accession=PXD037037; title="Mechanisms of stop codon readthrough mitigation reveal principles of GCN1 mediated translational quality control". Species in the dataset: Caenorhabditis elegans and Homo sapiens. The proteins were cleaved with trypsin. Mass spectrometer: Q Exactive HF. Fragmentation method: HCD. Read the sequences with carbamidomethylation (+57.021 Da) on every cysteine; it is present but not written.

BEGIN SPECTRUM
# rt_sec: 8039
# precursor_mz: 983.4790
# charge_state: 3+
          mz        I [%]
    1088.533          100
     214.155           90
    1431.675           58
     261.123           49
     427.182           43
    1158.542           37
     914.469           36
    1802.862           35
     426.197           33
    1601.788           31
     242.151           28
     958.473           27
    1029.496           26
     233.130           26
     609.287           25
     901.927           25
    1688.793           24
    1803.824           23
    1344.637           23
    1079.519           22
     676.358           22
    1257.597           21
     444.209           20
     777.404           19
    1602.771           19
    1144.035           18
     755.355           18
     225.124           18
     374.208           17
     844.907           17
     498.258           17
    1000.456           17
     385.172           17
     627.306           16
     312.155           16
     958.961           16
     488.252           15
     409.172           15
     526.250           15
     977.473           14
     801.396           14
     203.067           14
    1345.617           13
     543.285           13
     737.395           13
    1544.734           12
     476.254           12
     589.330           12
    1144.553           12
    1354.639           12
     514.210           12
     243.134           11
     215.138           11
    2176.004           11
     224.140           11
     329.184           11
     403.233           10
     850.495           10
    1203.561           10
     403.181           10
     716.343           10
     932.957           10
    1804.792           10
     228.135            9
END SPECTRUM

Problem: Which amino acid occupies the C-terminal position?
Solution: R, arginine.

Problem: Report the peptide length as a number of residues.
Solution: The peptide is 27 residues long.

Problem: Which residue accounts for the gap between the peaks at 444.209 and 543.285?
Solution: Observed 99.076, residue mass 99.068, matched to valine (V).

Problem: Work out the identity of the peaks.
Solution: 203.067 SD internal | 214.155 a2 | 224.140 b2-H2O | 225.124 b2-NH3 | 228.135 IN internal | 233.130 PY-CO internal | 242.151 b2 | 261.123 PY internal | 312.155 b3-NH3 | 329.184 b3 | 374.208 PYI internal | 403.181 SDVT internal | 403.233 y3 | 426.197 b4-H2O | 427.182 b4-NH3 | 444.209 b4 | 488.252 PYIN internal | 526.250 b5-NH3 | 543.285 b5 | 589.330 y5 | 627.306 b6-NH3 | 676.358 y6 | 716.343 y13^2+ | 755.355 b7-H2O | 777.404 y7 | 801.396 y15^2+ | 844.907 y16^2+ | 901.927 y17^2+ | 914.469 y8 | 958.473 y18^2+ | 977.473 p-H2O^3+ | 1029.496 y9 | 1079.519 y20-H2O^2+ | 1088.533 y20^2+ | 1144.035 y21-H2O^2+ | 1144.553 y21-NH3^2+ | 1158.542 y10 | 1203.561 y22^2+ | 1257.597 y11 | 1344.637 y12 | 1345.617 y25-NH3^2+ | 1431.675 y13 | 1544.734 y14 | 1601.788 y15 | 1688.793 y16 | 1802.862 y17

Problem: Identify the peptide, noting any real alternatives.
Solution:
1. QISDVTEPYINSGISSVEDHTSSVVER | confident, 99%

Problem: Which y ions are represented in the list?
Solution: y3, y5, y6, y7, y8, y9, y10, y11, y12, y13, y14, y15, y16, y17, y18, y20 and y22.